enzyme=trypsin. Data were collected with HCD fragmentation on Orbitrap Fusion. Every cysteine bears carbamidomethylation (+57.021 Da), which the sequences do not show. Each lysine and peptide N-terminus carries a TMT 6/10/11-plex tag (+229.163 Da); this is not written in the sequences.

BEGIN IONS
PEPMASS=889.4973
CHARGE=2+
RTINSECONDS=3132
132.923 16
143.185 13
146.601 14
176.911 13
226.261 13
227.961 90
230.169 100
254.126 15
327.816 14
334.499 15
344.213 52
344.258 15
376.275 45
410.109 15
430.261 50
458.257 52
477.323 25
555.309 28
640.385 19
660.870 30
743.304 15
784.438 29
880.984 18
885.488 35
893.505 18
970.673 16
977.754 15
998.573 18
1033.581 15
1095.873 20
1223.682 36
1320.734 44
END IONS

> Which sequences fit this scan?
NNPPQLTGSYTK
Probability: 99%

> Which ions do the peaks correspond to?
[(230.169, "tag ion"), (458.257, "b2"), (344.213, "b1"), (430.261, "a2"), (376.275, "y1"), (1320.734, "y10"), (1223.682, "y9"), (885.488, "y6"), (660.870, "y10^2"), (784.438, "y5"), (555.309, "b3"), (477.323, "y2"), (640.385, "y3"), (880.984, "p-17^2"), (893.505, "b6"), (998.573, "y7")]

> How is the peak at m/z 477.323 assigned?
m/z 477.323 = y2; the last 2 residues (TK), charge 1+.

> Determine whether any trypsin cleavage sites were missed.
It has none.

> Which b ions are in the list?
b1, b2, b3 and b6.

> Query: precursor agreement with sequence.
The calculated m/z is 889.4961, so the error is +1.4 ppm.